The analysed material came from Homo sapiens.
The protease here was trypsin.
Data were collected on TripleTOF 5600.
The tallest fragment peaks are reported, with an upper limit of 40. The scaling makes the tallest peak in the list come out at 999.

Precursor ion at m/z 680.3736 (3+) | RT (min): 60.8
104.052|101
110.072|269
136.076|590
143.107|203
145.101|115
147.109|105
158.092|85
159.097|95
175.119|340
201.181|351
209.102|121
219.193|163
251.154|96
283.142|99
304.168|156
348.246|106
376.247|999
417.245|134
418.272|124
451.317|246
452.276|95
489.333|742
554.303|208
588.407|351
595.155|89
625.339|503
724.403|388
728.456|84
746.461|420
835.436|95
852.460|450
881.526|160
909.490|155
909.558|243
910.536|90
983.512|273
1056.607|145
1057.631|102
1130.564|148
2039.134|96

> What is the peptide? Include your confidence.
(itraq8)-ALVTGYFMQVAHLER
ID confidence: 0.99

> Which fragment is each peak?
104.052 immonium M
110.072 immonium H
136.076 immonium Y
158.092 y1-NH3
175.119 y1
209.102 internal-AH
304.168 y5-H2O^2
376.247 b1
417.245 y3
489.333 b2
554.303 y4
588.407 b3
625.339 y5
724.403 y6
728.456 b5-H2O
746.461 b5
835.436 y7-NH3
852.460 y7
983.512 y8
1056.607 b7
1130.564 y9

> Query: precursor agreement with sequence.
From the calculated m/z, 680.3732, an error of +0.6 ppm follows.